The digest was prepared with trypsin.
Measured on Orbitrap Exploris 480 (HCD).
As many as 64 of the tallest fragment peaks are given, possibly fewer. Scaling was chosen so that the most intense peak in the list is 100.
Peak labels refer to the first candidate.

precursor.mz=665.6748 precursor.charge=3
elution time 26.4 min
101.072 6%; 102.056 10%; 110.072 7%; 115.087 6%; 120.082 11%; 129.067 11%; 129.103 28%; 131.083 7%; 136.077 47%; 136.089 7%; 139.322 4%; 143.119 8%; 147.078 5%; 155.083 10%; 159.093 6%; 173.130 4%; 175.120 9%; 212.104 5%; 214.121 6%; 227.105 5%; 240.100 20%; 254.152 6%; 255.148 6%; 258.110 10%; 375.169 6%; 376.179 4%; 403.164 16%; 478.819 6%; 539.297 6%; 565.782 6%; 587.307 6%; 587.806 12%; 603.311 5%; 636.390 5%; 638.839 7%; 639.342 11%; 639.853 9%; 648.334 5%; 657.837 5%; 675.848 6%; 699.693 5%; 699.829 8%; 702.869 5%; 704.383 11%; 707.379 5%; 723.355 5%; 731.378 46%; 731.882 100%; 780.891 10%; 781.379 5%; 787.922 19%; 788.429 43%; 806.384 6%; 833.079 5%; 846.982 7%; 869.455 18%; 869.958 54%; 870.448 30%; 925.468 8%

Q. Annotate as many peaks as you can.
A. 175.120 y1, 638.839 y11++, 702.869 y12++, 731.378 y13++, 787.922 y14++, 869.455 y15++, 258.110 b2, 255.148 y2-NH3, 240.100 b2-H2O, 403.164 b3-H2O, 102.056 a1, 101.072 immonium Q, 120.082 immonium F, 136.077 immonium Y, 639.342 y11++ iso1

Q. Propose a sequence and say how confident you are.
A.
- EQYLGQAEVRDTFSVPR: 99%